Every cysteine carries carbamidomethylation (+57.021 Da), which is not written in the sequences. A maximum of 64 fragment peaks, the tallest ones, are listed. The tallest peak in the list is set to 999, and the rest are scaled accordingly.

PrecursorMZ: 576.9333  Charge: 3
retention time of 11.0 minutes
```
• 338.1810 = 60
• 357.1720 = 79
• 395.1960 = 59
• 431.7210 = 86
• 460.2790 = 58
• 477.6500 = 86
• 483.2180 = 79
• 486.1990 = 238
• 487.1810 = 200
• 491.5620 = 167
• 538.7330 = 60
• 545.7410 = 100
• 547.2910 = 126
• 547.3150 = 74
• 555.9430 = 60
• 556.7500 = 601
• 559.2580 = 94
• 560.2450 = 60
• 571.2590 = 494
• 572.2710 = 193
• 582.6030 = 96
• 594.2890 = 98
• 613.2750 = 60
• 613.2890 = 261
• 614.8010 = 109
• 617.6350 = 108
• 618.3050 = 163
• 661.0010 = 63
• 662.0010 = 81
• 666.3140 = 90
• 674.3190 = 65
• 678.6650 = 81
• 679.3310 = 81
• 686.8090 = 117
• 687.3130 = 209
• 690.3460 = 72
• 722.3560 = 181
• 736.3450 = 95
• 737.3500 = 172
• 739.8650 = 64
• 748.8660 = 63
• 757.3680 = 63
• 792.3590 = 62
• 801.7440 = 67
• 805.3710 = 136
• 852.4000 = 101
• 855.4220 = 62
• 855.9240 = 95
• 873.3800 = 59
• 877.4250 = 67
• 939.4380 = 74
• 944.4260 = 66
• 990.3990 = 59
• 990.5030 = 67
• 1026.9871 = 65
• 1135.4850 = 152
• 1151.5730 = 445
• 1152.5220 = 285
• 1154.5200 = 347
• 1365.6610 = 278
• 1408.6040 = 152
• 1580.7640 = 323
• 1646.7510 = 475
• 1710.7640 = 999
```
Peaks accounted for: y7 at 690.3460, y8 at 805.3710, y11^2 at 556.7500, y12^2 at 613.2890, y13^2 at 686.8090, y14^2 at 736.3450, b3 at 357.1720, b6 at 674.3190, y15-17^2 at 792.3590, b4-18 at 486.1990, b4-17 at 487.1810, b13-18 at 1408.6040, precursor-17^3 at 571.2590
Peptide: QEVM(+15.99)IGYSDSGKDAGR
Match probability: 0.90
Calculated monoisotopic mass: 1727.7785 Da
Share of listed intensity explained: 26%
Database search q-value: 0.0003
Observed mass: 1727.778 Da

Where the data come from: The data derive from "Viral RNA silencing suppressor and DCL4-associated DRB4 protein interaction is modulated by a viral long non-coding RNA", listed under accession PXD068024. The biological material was derived from Nicotiana benthamiana. The proteins underwent trypsin digestion.